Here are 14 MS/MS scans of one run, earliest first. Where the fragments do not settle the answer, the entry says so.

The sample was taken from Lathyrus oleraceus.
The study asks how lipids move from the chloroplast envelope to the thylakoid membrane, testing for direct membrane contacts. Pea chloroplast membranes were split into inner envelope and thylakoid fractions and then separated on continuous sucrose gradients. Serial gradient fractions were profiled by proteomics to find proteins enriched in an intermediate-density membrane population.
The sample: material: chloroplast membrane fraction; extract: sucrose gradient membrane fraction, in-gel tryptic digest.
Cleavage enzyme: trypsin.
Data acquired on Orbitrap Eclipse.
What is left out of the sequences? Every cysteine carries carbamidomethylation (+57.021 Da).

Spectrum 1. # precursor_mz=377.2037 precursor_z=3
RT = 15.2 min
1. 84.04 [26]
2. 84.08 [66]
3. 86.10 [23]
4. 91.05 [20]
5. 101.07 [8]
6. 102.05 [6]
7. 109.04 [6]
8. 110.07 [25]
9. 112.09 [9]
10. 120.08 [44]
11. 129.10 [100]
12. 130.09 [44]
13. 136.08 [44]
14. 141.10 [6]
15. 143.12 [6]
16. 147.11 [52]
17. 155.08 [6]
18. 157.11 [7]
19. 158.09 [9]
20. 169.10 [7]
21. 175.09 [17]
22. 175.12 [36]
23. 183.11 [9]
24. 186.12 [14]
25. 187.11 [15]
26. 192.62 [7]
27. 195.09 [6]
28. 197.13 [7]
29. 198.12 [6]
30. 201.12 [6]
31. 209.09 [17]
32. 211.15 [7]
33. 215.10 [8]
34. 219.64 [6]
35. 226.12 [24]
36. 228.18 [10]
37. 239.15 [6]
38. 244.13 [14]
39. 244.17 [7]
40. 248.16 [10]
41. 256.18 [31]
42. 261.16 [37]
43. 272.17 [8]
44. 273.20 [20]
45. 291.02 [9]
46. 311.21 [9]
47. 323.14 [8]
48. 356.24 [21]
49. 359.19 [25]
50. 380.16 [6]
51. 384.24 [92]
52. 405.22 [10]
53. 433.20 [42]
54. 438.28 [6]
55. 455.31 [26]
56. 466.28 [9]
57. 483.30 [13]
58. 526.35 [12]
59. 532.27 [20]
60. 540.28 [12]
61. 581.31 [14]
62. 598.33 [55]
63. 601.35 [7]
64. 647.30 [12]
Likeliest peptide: RVQVDVGDNK
Confidence in the match: 99%
Assigned peaks:
- 147.11: y1
- 261.16: y2
- 433.20: y4
- 532.27: y5
- 647.30: y6
- 256.18: b2
- 384.24: b3
- 192.62: b3(2+)
- 483.30: b4
- 598.33: b5
- 129.10: y1-H2O
- 130.09: y1-NH3
- 244.13: y2-NH3
- 239.15: b2-NH3
- 120.08: b2-NH3(2+)
- 466.28: b4-NH3
- 581.31: b5-NH3
- 228.18: a2
- 356.24: a3
- 455.31: a4
- 187.11: internal-VD-CO
- 215.10: internal-VD
- 84.04: imm Q-NH3
- 84.08: imm K-NH3
- 101.07: imm Q
- 112.09: imm R-NH3

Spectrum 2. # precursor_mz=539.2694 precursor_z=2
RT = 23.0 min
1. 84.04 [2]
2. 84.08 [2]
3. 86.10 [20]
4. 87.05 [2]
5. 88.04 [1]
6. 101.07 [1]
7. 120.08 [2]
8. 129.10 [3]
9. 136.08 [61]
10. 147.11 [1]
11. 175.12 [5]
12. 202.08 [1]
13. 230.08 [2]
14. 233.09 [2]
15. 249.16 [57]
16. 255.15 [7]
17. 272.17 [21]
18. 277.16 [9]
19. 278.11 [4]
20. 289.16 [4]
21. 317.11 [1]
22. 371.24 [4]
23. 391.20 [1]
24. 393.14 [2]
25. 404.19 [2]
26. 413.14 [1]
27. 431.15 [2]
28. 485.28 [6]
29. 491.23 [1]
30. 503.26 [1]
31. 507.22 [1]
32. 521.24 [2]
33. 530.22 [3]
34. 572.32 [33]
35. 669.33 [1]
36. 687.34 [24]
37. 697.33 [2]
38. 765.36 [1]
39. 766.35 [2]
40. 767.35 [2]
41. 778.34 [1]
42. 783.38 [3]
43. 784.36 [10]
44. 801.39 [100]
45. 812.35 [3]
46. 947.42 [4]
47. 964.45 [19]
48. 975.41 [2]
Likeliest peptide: unassigned

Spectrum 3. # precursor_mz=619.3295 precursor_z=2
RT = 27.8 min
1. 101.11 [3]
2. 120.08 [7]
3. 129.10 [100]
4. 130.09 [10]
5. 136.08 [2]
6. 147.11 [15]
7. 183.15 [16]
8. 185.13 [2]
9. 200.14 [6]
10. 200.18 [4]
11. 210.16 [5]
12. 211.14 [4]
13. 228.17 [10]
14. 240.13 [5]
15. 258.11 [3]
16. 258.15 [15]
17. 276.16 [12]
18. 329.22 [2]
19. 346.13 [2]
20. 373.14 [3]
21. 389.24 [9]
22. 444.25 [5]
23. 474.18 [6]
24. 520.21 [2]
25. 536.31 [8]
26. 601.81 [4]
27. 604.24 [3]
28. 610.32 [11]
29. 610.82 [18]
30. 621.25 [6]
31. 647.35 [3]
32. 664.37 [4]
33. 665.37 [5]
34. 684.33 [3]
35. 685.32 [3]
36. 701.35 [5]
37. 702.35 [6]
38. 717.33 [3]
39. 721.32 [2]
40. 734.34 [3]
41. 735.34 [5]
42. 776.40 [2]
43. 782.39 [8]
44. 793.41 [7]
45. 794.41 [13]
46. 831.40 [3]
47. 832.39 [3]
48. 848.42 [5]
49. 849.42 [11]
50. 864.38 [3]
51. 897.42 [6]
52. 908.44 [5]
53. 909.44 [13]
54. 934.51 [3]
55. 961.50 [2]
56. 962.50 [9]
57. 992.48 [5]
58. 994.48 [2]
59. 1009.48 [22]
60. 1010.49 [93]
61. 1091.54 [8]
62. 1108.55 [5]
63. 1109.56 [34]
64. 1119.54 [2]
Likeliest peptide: unknown
A peptide near this m/z would explain some peaks: KVTDEQFLEK/2 at m/z 618.83, with y1 147.11, b2 228.17, y2 276.16, b3 329.22, y3 389.24, b4 444.25, y4 536.31, y5 664.37, b6 701.35, y6 793.41, b7 848.42, y7 908.44, b8 961.50, y8 1009.48, y9 1108.55

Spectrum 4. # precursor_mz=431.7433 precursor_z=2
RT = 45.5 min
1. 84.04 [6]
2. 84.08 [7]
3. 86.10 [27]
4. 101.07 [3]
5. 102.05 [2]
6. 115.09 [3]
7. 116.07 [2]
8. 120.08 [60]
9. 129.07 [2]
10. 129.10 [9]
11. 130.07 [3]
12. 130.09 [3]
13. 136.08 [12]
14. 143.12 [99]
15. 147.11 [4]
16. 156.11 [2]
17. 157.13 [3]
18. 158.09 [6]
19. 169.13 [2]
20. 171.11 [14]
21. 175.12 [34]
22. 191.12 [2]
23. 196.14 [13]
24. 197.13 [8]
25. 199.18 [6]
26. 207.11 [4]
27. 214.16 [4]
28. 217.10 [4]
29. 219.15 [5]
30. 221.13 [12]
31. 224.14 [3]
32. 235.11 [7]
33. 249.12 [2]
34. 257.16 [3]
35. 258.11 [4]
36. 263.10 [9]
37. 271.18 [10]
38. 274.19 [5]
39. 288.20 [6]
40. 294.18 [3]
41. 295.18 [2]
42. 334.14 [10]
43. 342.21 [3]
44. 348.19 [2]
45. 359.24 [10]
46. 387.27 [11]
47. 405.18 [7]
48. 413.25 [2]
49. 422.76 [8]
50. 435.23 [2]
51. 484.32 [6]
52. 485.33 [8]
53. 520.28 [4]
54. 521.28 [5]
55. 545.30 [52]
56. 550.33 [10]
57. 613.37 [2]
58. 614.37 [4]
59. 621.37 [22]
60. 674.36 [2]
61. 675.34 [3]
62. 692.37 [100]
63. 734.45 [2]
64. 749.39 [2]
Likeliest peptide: AVFDAAIR
Confidence in the match: 85%
Assigned peaks:
- 175.12: y1
- 288.20: y2
- 359.24: y3
- 545.30: y5
- 692.37: y6
- 171.11: b2
- 158.09: y1-NH3
- 271.18: y2-NH3
- 342.21: y3-NH3
- 413.25: y4-NH3
- 674.36: y6-H2O
- 675.34: y6-NH3
- 143.12: a2
- 235.11: internal-FD-CO
- 258.11: internal-DAA
- 263.10: internal-FD
- 334.14: internal-FDA
- 405.18: internal-FDAA
- 86.10: imm L/I
- 120.08: imm F

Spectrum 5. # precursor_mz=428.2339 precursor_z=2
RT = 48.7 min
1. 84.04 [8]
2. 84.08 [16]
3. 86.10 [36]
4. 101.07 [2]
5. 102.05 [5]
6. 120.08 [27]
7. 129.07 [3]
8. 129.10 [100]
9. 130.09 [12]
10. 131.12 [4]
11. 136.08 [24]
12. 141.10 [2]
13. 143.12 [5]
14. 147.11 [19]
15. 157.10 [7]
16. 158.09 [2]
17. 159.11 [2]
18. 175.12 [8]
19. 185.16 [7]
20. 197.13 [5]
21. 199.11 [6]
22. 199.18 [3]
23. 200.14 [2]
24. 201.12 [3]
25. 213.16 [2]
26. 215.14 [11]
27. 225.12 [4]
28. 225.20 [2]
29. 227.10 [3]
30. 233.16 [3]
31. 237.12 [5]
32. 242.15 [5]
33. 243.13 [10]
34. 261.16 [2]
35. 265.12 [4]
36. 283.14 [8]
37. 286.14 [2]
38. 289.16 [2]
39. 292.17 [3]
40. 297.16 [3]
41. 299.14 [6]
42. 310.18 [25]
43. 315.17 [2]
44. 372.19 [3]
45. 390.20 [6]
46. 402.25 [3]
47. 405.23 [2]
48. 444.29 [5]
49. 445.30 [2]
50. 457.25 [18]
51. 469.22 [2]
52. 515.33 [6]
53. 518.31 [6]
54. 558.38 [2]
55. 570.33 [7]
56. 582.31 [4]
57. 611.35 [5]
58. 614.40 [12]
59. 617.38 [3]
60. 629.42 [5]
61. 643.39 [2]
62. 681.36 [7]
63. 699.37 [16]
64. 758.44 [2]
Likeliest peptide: GVEIFYK
Confidence in the match: 90%
Assigned peaks:
- 147.11: y1
- 310.18: y2
- 457.25: y3
- 570.33: y4
- 699.37: y5
- 157.10: b2
- 286.14: b3
- 130.09: y1-NH3
- 292.17: y2-H2O
- 681.36: y5-H2O
- 129.10: a2
- 215.14: internal-EI-CO
- 225.12: internal-EI-H2O
- 233.16: internal-IF-CO
- 243.13: internal-EI
- 261.16: internal-IF
- 372.19: internal-EIF-H2O
- 390.20: internal-EIF
- 84.04: imm E-H2O
- 84.08: imm K-NH3
- 86.10: imm L/I
- 102.05: imm E
- 120.08: imm F
- 136.08: imm Y

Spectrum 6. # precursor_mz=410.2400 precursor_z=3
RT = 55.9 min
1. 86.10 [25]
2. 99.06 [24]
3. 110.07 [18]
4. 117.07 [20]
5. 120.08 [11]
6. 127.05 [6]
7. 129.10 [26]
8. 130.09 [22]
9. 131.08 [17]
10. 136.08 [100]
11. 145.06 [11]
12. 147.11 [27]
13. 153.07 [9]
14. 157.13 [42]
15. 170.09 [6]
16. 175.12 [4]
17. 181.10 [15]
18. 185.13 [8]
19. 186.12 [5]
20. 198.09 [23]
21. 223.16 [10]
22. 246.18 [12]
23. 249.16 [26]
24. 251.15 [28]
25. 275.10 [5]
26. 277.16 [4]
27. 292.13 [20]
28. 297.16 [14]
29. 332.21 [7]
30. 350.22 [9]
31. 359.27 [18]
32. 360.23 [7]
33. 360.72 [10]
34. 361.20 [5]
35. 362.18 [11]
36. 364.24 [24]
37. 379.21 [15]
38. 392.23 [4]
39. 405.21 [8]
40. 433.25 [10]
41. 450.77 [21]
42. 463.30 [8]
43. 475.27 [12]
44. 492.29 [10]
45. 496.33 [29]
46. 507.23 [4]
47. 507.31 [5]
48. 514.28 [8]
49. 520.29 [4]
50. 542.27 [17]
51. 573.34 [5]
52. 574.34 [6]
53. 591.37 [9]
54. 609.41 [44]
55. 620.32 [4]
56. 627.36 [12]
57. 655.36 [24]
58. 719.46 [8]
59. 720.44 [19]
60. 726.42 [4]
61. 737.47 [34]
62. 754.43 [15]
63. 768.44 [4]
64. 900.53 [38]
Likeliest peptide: GSALYQLHLVK
Confidence in the match: 99%
Assigned peaks:
- 147.11: y1
- 246.18: y2
- 359.27: y3
- 496.33: y4
- 609.41: y5
- 737.47: y6
- 900.53: y7
- 450.77: y7(2+)
- 507.31: y8(2+)
- 145.06: b2
- 129.10: y1-H2O
- 130.09: y1-NH3
- 720.44: y6-NH3
- 360.72: y6-NH3(2+)
- 127.05: b2-H2O
- 198.09: b3-H2O
- 117.07: a2
- 157.13: internal-AL-CO
- 185.13: internal-AL
- 223.16: internal-LH-CO
- 249.16: internal-LY-CO
- 251.15: internal-LH
- 277.16: internal-LY
- 292.13: internal-YQ
- 350.22: internal-HLV
- 364.24: internal-LHL
- 379.21: internal-QLH
- 405.21: internal-LYQ
- 463.30: internal-LHLV
- 492.29: internal-QLHL
- 542.27: internal-YQLH
- 86.10: imm L/I
- 110.07: imm H
- 136.08: imm Y

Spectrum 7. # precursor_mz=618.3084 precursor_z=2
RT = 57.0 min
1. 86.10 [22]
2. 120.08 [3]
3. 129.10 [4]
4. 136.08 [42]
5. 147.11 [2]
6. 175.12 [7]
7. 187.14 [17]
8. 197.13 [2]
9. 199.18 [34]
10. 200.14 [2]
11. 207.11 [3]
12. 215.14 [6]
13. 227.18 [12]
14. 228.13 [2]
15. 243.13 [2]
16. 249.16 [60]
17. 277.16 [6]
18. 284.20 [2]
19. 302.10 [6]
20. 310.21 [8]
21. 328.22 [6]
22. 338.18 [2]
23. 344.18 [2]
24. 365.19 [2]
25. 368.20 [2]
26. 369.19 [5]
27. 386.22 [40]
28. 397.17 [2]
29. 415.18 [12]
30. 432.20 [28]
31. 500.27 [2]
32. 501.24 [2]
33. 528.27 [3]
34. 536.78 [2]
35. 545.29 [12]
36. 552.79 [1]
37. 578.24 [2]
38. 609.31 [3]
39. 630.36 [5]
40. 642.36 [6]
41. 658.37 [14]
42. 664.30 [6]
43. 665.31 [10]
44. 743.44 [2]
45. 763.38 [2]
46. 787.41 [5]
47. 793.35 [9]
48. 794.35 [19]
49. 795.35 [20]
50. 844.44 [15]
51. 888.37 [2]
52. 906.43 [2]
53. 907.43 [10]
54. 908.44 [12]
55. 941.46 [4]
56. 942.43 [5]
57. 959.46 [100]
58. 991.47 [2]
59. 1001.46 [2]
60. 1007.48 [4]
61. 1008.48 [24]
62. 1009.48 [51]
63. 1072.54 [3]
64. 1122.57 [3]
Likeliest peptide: no peptide assigned
A peptide near this m/z would explain some peaks: IITIEYDPNR/2 at m/z 617.33, with y1 175.12, b2 227.18, b3 328.22, y3 386.22, y4 501.24, y5 664.30, y6 793.35, y7 906.43, y8 1007.48

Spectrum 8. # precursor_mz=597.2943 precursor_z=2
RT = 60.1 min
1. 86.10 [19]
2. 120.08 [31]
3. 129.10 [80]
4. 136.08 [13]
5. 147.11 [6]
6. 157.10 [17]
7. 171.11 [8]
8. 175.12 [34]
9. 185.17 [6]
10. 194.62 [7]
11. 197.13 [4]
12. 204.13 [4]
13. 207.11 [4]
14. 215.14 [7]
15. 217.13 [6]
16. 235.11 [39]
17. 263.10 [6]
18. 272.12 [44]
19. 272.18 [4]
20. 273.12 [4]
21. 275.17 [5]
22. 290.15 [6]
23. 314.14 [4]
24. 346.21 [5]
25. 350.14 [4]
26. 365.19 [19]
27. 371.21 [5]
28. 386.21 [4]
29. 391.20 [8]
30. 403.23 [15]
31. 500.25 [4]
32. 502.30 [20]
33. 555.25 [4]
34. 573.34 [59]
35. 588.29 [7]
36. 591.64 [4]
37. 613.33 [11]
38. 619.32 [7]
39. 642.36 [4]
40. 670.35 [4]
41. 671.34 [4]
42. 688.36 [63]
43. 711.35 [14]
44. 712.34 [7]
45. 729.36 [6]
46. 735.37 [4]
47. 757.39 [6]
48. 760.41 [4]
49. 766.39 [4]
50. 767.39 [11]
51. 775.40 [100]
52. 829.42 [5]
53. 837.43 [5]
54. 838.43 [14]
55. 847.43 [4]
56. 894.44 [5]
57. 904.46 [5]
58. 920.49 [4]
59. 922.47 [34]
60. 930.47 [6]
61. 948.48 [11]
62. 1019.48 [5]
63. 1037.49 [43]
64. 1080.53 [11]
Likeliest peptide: unassigned

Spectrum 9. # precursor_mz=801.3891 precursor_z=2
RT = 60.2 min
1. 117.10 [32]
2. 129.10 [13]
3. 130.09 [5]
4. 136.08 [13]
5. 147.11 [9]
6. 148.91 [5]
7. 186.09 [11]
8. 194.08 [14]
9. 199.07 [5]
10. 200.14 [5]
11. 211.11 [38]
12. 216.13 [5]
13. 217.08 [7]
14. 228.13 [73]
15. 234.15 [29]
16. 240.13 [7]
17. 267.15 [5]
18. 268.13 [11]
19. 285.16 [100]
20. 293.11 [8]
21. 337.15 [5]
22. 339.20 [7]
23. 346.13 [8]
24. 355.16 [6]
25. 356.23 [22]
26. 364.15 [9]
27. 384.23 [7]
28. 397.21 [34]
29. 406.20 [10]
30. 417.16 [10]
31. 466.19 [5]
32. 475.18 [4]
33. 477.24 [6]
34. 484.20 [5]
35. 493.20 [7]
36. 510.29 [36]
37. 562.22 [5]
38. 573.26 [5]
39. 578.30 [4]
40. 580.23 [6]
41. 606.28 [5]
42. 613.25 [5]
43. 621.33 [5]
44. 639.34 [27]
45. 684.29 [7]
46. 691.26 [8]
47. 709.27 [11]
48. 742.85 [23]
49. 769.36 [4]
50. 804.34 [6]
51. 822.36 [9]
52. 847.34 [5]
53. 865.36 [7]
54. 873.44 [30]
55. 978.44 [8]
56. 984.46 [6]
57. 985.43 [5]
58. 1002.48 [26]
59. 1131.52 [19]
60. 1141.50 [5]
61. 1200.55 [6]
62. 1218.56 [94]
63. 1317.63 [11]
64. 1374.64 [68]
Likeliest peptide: unidentified
A peptide near this m/z would explain some peaks: VQGVSQEAYELYSK/2 at m/z 800.90, with y1 147.11, b2 228.13, y2 234.15, b3 285.16, b4 384.23, y3 397.21, y4 510.29, y5 639.34, y7 873.44, y8 1002.48

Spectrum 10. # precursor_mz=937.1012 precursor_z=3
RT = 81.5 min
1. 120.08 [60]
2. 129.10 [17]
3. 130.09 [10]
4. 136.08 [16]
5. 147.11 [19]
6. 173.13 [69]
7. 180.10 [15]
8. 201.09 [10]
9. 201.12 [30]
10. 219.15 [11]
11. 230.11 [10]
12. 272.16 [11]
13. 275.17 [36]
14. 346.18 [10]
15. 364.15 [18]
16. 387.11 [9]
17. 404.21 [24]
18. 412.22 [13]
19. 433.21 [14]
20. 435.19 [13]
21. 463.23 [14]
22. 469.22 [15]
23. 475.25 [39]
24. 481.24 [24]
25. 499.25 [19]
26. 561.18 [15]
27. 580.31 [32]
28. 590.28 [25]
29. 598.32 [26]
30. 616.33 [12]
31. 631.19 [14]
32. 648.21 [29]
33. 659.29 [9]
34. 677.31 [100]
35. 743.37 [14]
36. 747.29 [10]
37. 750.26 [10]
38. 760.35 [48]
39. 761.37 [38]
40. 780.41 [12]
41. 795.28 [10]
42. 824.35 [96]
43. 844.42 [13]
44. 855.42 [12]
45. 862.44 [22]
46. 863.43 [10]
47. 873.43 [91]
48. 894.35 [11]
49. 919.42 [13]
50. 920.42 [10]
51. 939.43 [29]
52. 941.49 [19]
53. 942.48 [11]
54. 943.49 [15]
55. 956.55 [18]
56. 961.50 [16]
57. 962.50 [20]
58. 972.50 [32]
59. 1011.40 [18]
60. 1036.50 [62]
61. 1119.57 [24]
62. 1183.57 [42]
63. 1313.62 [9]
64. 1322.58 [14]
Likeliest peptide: unidentified

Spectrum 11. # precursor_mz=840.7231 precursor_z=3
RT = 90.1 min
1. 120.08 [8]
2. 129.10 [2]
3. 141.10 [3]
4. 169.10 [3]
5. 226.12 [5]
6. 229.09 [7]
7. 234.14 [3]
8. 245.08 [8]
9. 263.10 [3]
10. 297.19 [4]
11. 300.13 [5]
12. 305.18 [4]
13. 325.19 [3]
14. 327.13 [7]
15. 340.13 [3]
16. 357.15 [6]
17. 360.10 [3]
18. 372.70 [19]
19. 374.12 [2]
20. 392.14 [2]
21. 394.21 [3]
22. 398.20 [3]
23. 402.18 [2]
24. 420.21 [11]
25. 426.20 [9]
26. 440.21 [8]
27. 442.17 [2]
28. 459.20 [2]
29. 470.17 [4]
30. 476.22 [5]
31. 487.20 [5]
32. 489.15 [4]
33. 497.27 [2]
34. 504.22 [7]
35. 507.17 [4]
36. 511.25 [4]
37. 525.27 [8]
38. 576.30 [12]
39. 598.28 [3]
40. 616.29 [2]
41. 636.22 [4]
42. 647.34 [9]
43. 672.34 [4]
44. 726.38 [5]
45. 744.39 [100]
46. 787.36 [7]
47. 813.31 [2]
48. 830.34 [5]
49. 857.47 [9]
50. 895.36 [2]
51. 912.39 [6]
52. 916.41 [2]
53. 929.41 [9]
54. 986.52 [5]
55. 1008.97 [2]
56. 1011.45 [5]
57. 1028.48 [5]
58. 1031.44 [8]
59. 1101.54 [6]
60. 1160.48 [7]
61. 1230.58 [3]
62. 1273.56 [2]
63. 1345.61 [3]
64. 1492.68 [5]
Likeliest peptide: no reliable match

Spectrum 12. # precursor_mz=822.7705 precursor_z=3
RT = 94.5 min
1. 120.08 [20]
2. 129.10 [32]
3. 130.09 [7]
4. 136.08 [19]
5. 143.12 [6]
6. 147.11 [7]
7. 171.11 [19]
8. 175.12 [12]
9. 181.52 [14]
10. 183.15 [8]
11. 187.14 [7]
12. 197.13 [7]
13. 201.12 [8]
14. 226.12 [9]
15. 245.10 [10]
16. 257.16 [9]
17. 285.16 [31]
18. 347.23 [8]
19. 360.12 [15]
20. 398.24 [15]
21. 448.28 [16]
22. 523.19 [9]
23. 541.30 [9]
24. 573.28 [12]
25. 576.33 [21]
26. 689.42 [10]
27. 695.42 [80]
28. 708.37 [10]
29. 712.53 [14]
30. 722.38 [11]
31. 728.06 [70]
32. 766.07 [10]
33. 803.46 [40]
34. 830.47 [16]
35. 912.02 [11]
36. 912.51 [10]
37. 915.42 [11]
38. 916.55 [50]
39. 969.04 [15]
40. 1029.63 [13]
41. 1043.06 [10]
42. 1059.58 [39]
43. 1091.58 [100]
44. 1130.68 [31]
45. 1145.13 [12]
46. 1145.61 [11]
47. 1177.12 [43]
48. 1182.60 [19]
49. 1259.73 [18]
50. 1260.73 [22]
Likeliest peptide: unassigned

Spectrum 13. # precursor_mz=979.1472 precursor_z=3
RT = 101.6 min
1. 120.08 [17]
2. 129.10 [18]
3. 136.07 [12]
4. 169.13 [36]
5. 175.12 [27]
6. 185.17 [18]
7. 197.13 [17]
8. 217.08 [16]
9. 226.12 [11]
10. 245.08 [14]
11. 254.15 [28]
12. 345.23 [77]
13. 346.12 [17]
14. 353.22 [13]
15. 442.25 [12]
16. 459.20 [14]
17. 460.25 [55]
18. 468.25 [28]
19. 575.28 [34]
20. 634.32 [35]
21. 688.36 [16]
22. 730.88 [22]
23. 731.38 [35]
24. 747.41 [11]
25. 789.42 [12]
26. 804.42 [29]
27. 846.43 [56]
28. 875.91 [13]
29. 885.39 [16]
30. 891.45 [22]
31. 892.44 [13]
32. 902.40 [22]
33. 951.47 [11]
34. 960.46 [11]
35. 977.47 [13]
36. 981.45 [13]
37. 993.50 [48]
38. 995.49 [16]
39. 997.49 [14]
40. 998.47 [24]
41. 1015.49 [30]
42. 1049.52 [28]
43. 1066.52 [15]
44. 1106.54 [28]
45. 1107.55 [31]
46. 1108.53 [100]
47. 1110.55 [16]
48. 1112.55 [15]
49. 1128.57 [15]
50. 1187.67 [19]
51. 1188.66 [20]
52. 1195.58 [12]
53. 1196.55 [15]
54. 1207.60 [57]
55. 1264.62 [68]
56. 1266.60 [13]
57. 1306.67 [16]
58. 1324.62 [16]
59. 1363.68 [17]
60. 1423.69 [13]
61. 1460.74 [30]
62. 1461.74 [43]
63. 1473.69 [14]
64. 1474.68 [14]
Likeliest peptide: no reliable match

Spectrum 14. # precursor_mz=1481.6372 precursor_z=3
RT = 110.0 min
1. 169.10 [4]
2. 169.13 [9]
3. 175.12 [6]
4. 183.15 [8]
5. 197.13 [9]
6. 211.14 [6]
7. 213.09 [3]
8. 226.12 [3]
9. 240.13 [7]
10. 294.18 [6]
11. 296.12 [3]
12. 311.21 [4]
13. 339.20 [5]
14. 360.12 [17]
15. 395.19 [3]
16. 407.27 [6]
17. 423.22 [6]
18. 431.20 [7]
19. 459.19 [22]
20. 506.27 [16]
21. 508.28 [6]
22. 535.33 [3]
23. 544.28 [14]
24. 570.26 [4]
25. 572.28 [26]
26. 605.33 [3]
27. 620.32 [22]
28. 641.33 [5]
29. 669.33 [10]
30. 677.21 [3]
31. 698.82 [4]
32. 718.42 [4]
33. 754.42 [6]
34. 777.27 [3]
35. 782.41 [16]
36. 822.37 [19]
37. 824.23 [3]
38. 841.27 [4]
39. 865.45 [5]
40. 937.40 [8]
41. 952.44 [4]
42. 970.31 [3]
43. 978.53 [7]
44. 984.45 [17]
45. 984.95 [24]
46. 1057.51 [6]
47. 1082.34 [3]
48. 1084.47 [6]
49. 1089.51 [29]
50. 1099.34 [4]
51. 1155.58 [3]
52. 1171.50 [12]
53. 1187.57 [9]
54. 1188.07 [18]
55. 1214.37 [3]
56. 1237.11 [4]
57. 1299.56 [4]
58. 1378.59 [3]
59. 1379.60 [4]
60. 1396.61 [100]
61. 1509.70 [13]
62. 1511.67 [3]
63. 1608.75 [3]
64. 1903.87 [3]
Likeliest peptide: no confident match